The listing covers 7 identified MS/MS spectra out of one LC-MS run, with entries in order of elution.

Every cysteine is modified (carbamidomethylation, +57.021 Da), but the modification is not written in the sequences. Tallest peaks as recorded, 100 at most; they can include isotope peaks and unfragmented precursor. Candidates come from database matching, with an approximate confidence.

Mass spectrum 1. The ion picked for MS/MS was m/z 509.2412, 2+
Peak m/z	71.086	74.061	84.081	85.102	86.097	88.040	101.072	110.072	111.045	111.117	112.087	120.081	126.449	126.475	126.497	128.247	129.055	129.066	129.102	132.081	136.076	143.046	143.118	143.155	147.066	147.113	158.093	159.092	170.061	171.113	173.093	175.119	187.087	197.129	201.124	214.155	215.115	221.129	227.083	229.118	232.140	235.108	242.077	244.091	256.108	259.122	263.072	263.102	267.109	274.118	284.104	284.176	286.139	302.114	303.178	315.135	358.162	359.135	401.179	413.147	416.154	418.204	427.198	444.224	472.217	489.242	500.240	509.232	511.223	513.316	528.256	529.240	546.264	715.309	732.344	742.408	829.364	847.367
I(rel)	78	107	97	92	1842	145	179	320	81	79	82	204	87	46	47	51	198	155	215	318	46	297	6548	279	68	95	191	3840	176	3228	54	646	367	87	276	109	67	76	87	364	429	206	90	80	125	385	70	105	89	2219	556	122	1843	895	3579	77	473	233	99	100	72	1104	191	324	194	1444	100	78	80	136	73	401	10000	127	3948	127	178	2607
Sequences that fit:
1. GLDWGADAGR	99%
Monoisotopic mass: 1016.4676 Da; Bonds covered: 8 of 9; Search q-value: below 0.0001
Assignments: 86.097 Imm-L/I, 88.040 Imm-D, 101.072 internal GA-CO, 112.087 Imm-R-NH3, 129.066 internal GA, 143.118 a2, 158.093 y1-NH3, 159.092 Imm-W, 171.113 b2, 175.119 y1, 201.124 internal LD-CO, 215.115 y2-NH3, 229.118 internal LD, 232.140 y2, 244.091 internal GAD, 274.118 internal DW-CO, 286.139 b3, 302.114 internal DW, 303.178 y3, 358.162 y7-NH3²⁺, 359.135 internal DWG, 401.179 y4-NH3, 418.204 y4, 444.224 a4, 472.217 b4, 489.242 y5, 500.240 prec-H2O²⁺, 528.256 y6-H2O, 529.240 b5, 546.264 y6, 715.309 b7, 732.344 y7, 829.364 y8-H2O, 847.367 y8

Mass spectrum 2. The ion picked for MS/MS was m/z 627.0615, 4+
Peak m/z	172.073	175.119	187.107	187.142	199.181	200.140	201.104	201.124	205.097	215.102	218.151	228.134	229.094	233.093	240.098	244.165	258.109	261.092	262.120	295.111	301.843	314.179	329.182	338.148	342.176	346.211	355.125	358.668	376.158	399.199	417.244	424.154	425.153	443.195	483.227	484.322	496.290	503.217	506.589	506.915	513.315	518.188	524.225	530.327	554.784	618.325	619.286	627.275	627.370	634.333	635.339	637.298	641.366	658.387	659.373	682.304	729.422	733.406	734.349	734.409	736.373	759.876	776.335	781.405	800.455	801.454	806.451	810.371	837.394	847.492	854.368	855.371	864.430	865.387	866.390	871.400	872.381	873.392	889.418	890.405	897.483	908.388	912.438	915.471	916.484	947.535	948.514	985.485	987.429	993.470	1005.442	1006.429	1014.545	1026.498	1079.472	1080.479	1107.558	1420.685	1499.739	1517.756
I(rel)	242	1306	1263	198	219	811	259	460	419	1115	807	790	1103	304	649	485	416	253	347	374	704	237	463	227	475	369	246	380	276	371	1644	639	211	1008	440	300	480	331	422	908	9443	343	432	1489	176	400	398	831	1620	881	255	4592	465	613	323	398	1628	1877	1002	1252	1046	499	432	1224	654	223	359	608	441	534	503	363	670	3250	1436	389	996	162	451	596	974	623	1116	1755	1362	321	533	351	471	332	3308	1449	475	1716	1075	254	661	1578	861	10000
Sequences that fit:
1. GNTQNFNLVPPTDGREHDPLQR	90%
Monoisotopic mass: 2504.2156 Da; Bonds covered: 8 of 21; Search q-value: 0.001
Assignments: 172.073 b2, 175.119 y1, 496.290 y4-NH3, 506.589 y13³⁺, 513.315 y4, 776.335 b7, 871.400 b8-H2O, 872.381 b8-NH3, 873.392 b8-NH3 isotope, 889.418 b8, 1107.558 y9, 1420.685 y12, 1499.739 y13-H2O, 1517.756 y13

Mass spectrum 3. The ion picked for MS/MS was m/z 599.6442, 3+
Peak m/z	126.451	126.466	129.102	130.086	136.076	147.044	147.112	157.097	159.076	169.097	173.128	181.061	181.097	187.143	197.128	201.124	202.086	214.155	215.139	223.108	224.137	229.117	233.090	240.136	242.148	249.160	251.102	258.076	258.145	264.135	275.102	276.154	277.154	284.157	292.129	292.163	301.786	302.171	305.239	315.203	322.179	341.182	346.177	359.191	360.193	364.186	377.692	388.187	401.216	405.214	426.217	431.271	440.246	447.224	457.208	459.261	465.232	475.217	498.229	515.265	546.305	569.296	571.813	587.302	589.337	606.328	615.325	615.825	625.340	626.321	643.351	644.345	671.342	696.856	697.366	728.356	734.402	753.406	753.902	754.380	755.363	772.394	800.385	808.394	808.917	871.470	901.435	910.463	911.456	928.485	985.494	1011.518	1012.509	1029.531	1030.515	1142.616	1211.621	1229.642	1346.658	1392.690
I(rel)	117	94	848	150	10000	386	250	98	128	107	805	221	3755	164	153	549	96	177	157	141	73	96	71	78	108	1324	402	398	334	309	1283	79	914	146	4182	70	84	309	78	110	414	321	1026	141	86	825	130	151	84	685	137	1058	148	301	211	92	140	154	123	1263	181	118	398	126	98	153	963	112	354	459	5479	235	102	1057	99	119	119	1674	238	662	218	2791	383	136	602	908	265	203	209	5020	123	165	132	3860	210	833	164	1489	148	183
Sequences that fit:
1. YQLYSLTGVEPDRQK	99%
Monoisotopic mass: 1795.9105 Da; Bonds covered: 12 of 14; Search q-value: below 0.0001
Assignments: 129.102 y1-H2O, 130.086 y1-NH3, 136.076 Imm-Y, 147.112 y1, 157.097 internal GV, 159.076 internal TG, 173.128 internal SL-CO, 187.143 internal LT-CO, 197.128 internal LT-H2O, 201.124 internal SL, 214.155 internal QL-CO, 215.139 internal LT, 223.108 internal YS-CO, 229.117 internal VE, 233.090 internal YS-H2O, 242.148 internal QL, 249.160 internal LY-CO, 251.102 internal YS, 258.145 y2-NH3, 264.135 a2, 275.102 b2-NH3, 277.154 internal LY, 292.129 b2, 302.171 internal SLT, 322.179 y5²⁺, 346.177 internal LYS-H2O, 359.191 internal SLTG, 364.186 internal LYS, 377.692 y6-H2O²⁺, 388.187 b3-NH3, 405.214 b3, 431.271 y3, 465.232 internal YSLT, 498.229 internal EPDR, 515.265 y9²⁺, 546.305 y4, 571.813 y10²⁺, 606.328 y11-H2O²⁺, 615.325 y11²⁺, 615.825 y11²⁺ isotope, 625.340 y5-H2O, 626.321 y5-NH3, 643.351 y5, 696.856 y12²⁺, 753.406 y13²⁺, 753.902 y13²⁺ isotope, 754.380 y6-H2O, 755.363 y6-NH3, 772.394 y6, 808.917 y14-NH3²⁺, 871.470 y7, 910.463 y8-H2O, 911.456 y8-NH3, 928.485 y8, 1011.518 y9-H2O, 1029.531 y9, 1142.616 y10, 1211.621 y11-H2O, 1229.642 y11, 1392.690 y12

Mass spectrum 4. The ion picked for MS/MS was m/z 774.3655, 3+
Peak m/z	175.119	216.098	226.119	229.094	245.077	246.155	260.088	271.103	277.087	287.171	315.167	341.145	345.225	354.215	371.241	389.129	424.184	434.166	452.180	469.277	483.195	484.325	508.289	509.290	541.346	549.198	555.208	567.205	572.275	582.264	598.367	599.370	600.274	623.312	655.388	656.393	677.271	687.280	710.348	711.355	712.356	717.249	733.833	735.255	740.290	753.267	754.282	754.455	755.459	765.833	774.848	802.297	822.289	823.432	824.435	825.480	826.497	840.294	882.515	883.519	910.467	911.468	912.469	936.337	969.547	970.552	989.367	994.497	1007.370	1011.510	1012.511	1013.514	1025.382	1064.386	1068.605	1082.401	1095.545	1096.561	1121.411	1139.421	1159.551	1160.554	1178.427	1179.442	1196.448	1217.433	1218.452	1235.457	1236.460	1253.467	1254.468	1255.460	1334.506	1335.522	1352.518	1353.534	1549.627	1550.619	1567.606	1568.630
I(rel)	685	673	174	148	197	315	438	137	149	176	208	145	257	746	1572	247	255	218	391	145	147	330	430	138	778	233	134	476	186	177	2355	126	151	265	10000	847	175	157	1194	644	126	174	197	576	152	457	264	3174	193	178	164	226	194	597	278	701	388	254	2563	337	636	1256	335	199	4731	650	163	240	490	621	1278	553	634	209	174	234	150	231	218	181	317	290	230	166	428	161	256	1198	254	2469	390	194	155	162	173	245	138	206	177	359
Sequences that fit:
1. SGSGYDGESGGAGGGGVSGAVGGGLPVR	99%
Monoisotopic mass: 2320.0680 Da; Bonds covered: 18 of 27; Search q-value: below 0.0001
Assignments: 175.119 y1, 216.098 internal SGA, 229.094 internal GGGG, 271.103 b4-H2O, 315.167 internal VSGA, 354.215 y3-NH3, 371.241 y3, 424.184 a5, 434.166 b5-H2O, 452.180 b5, 484.325 y4, 541.346 y5, 549.198 b6-H2O, 567.205 b6, 598.367 y6, 599.370 y6 isotope, 655.388 y7, 656.393 y7 isotope, 735.255 b8-H2O, 753.267 b8, 754.455 y8, 755.459 y8 isotope, 822.289 b9-H2O, 840.294 b9, 882.515 y10, 883.519 y10 isotope, 936.337 b11-H2O, 969.547 y11, 970.552 y11 isotope, 1007.370 b12-H2O, 1025.382 b12, 1064.386 b13-H2O, 1068.605 y12, 1082.401 b13, 1121.411 b14-H2O, 1139.421 b14, 1178.427 b15-H2O, 1196.448 b15, 1235.457 b16-H2O, 1236.460 b16-H2O isotope, 1253.467 b16, 1254.468 b16 isotope, 1549.627 b20-H2O, 1550.619 b20-H2O isotope
Probable second peptide in the scan: SGDEM(ox)TSLSDYVAR, charge 2, m/z 773.84; its peaks: 246.155 y2, 260.088 b3, 345.225 y3, 389.129 b4, 508.289 y4, 623.312 y5, 710.348 y6, 823.432 y7, 910.467 y8, 1011.510 y9

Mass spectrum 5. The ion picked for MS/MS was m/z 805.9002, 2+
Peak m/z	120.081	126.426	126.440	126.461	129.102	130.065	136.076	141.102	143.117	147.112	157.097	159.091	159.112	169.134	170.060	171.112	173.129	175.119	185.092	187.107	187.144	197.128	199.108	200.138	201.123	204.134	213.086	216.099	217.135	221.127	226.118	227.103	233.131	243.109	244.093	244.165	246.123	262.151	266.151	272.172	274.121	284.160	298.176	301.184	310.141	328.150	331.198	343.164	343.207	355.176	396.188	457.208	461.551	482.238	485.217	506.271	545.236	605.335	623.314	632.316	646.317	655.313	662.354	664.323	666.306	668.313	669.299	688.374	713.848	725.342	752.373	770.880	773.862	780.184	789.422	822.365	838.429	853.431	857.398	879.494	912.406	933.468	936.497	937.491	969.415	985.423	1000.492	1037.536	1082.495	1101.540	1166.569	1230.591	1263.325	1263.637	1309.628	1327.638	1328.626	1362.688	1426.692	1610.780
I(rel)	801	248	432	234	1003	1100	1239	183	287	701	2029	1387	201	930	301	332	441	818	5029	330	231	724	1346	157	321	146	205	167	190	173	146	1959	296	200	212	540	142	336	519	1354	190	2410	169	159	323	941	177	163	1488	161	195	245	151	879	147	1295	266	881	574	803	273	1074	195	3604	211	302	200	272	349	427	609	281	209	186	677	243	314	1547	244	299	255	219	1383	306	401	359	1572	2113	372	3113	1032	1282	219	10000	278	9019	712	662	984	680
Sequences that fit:
1. SPVPETFTM(ox)VYAPR	99%
Monoisotopic mass: 1609.7810 Da; Bonds covered: 12 of 13; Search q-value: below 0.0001
Assignments: 120.081 Imm-F, 136.076 Imm-Y, 157.097 a2, 169.134 internal PV-CO, 175.119 y1, 185.092 b2, 197.128 internal PV, 199.108 internal PE-CO, 227.103 internal PE, 266.151 b3-H2O, 272.172 y2, 284.160 b3, 310.141 internal PET-H2O, 328.150 internal PET, 343.207 y3, 506.271 y4, 605.335 y5, 655.313 y11-H2O²⁺, 664.323 y11²⁺, 688.374 y6-CH4SO, 713.848 y12²⁺, 752.373 y6, 789.422 y7-CH4SO, 853.431 y7, 936.497 y8-CH4SO, 1000.492 y8, 1037.536 y9-CH4SO, 1101.540 y9, 1230.591 y10, 1263.637 y11-CH4SO, 1309.628 y11-H2O, 1327.638 y11, 1426.692 y12, 1610.780 prec

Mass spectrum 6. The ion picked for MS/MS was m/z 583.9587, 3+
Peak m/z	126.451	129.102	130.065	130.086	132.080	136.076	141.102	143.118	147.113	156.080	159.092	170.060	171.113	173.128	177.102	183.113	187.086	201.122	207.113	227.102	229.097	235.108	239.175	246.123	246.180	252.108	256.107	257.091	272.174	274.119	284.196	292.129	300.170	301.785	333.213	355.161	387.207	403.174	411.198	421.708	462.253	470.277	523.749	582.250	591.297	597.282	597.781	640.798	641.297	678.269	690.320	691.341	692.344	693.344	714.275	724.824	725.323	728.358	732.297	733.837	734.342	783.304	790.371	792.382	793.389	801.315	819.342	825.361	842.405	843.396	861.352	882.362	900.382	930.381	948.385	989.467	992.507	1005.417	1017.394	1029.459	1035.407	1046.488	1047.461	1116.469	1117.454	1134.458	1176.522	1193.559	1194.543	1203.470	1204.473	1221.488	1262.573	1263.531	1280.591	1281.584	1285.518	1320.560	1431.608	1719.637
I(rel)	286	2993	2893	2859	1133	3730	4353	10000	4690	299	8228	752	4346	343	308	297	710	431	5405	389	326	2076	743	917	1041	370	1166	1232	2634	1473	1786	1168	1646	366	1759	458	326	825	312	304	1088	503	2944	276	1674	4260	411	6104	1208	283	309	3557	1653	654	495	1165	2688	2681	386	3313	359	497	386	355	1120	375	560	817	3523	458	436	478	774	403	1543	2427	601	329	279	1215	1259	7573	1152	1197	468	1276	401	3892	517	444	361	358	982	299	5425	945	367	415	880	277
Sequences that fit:
1. GLIWSFGFNHEESVK	99%
Monoisotopic mass: 1748.8522 Da; Bonds covered: 13 of 14; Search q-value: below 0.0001
Assignments: 129.102 y1-H2O, 130.086 y1-NH3, 143.118 a2, 147.113 y1, 159.092 Imm-W, 171.113 b2, 207.113 internal SF-CO, 235.108 internal SF, 246.123 internal WS-CO, 246.180 y2, 252.108 internal NH, 256.107 internal WS-H2O, 272.174 internal IW-CO, 274.119 internal WS, 284.196 b3, 292.129 internal SFG, 300.170 internal IW, 333.213 y3, 421.708 y7²⁺, 462.253 y4, 470.277 b4, 523.749 y9²⁺, 591.297 y5, 597.282 y10²⁺, 597.781 y10²⁺ isotope, 640.798 y11²⁺, 641.297 y11²⁺ isotope, 725.323 y12-NH3²⁺, 728.358 y6, 733.837 y12²⁺, 734.342 y12²⁺ isotope, 842.405 y7, 989.467 y8, 1029.459 y9-NH3, 1046.488 y9, 1176.522 y10-NH3, 1193.559 y10, 1262.573 y11-H2O, 1280.591 y11, 1281.584 y11 isotope

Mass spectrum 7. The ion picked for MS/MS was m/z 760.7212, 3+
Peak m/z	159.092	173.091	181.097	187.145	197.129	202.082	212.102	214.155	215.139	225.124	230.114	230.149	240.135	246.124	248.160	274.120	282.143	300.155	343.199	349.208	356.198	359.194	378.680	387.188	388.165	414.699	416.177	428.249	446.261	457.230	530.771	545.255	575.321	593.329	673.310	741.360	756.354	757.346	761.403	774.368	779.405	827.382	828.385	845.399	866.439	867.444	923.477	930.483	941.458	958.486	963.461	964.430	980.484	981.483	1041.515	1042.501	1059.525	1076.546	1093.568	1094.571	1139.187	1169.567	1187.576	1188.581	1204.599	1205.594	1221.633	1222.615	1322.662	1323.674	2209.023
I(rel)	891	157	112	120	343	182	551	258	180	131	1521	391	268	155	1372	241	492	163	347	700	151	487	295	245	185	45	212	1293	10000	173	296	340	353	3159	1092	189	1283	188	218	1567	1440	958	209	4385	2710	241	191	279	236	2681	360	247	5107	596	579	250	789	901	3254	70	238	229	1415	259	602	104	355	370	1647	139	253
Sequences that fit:
1. KEESAQTALTQLNSWFPTTK	99%
Monoisotopic mass: 2279.1434 Da; Bonds covered: 16 of 19; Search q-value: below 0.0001
Assignments: 159.092 Imm-W, 173.091 internal TA, 187.145 internal LT-CO, 197.129 internal LT-H2O, 202.082 internal NS, 212.102 internal QT-H2O, 215.139 internal LT, 230.114 internal QT, 230.149 a2, 240.135 b2-H2O, 246.124 internal SW-CO, 248.160 y2, 274.120 internal SW, 282.143 internal PTT-H2O, 300.155 internal PTT, 343.199 internal LTQ, 349.208 y3, 359.194 a3, 378.680 b7-H2O²⁺, 387.188 b3, 416.177 internal ESAQ, 428.249 y4-H2O, 446.261 y4, 545.255 b5, 575.321 y5-H2O, 593.329 y5, 673.310 b6, 756.354 b7-H2O, 757.346 b7-NH3, 774.368 b7, 779.405 y6, 827.382 b8-H2O, 828.385 b8-H2O isotope, 845.399 b8, 866.439 y7, 867.444 y7 isotope, 930.483 a9, 941.458 b9-NH3, 958.486 b9, 963.461 y8-NH3, 980.484 y8, 981.483 y8 isotope, 1041.515 b10-H2O, 1042.501 b10-NH3, 1059.525 b10, 1076.546 y19²⁺, 1093.568 y9, 1094.571 y9 isotope, 1169.567 b11-H2O, 1187.576 b11, 1188.581 b11 isotope, 1204.599 y10-NH3, 1205.594 y10-NH3 isotope, 1221.633 y10, 1322.662 y11, 1323.674 y11 isotope

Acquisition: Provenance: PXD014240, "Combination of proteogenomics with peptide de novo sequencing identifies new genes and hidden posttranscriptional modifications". Sample organism: Sordaria macrospora. Sample conditions: strain: R19027 (wild type); genotype: wild type; genome: PRJNA391581; material: mycelium; time: 7 days; medium: BMM liquid medium; method: trypsin digestion, pH 8. Proteolytic enzyme: trypsin.